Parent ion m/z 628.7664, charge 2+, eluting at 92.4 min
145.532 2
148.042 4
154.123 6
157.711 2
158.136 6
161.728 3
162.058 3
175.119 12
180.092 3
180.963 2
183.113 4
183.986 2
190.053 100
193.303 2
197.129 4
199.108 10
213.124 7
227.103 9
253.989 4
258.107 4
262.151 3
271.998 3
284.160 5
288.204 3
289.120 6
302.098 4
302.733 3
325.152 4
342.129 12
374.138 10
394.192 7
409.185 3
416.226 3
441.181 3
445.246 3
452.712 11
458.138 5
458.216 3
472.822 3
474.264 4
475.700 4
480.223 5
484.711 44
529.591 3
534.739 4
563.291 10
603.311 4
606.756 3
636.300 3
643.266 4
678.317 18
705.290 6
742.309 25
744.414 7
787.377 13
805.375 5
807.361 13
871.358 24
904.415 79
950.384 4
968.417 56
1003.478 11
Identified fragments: 175.12 y1+, 262.15 y2+, 409.19 y3+, 480.22 y4+, 742.31 y6+, 871.36 y7+, 968.42 y8+, 484.71 y8++, 190.05 b1+, 289.12 b2+, 416.23 y4-CH4SO+, 563.29 y5-CH4SO+, 678.32 y6-CH4SO+, 807.36 y7-CH4SO+, 904.42 y8-CH4SO+, 452.71 y8-CH4SO++, 475.70 y8-H2O++, 1003.48 y9-CH4SO+, 162.06 a1+, 197.13 int VP, 199.11 int PE-CO, 227.10 int PE, 342.13 int PED
Ranked matches:
1) (ac)-M(ox)VPEDFAM(ox)SR, probability 0.99
Calculated monoisotopic mass: 1255.5213 Da
Bond coverage: 8 of 9
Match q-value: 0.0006
Protein: Uncharacterized protein (CHLRE_09g391726v5, A0A2K3DE74)
Organism: Chlamydomonas reinhardtii
Neutral mass: 1255.518 Da

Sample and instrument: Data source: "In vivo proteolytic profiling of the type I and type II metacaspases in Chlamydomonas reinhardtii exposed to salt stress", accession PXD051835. The sample was sourced from Chlamydomonas reinhardtii. Protein digestion was performed with trypsin. Recorded on Q Exactive HF.